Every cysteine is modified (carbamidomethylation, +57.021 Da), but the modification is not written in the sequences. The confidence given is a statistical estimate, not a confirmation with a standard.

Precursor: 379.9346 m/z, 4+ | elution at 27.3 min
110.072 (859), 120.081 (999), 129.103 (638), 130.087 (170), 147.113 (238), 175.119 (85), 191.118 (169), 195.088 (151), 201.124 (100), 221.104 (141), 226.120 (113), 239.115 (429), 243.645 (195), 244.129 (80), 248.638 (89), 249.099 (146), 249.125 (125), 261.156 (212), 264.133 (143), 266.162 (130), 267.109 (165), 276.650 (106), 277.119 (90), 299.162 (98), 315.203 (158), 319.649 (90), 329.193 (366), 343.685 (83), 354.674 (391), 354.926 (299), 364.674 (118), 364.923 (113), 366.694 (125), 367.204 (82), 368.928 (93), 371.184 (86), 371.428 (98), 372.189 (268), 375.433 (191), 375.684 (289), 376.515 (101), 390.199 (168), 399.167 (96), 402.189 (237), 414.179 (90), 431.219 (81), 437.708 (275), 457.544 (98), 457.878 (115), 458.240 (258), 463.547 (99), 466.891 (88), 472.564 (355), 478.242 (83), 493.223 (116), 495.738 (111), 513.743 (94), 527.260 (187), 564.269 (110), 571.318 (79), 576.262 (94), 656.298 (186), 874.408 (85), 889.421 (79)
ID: THKFEAFEHENK
Confidence in the match: 99%
Modifications: none; Elemental formula: C68H97N19O21; Explained intensity: 72%; Cleavages seen: 9 of 11; Source protein: Vacuolar protein sorting-associated protein 29 (VPS29, Q9UBQ0); Organism: Homo sapiens; Measured neutral mass: 1515.709 Da
Annotated peaks: 110.072 immonium H, 120.081 immonium F, 129.103 y1-H2O, 130.087 y1-NH3, 147.113 y1, 221.104 b2-H2O, 239.115 b2, 244.129 y2-NH3, 248.638 b4-H2O²⁺, 249.099 internal EH-H2O, 249.125 internal FE-CO, 261.156 y2, 264.133 y4²⁺, 266.162 internal HK, 267.109 internal EH, 277.119 internal FE, 319.649 y5-H2O²⁺, 354.674 y11⁴⁺, 354.926 y11⁴⁺ iso1, 372.189 y3-H2O, 375.433 p-H2O⁴⁺, 375.684 p-H2O⁴⁺ iso1, 376.515 b9³⁺, 390.199 y3, 402.189 y6²⁺, 414.179 internal FEH, 431.219 b7²⁺, 437.708 y7²⁺, 457.544 b11³⁺, 457.878 b11³⁺ iso1, 472.564 y11³⁺, 493.223 y8-H2O²⁺, 495.738 b8²⁺, 527.260 y4, 564.269 b9²⁺, 656.298 y5, 874.408 y7

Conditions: organism=Homo sapiens. Note that fragmentation was by HCD.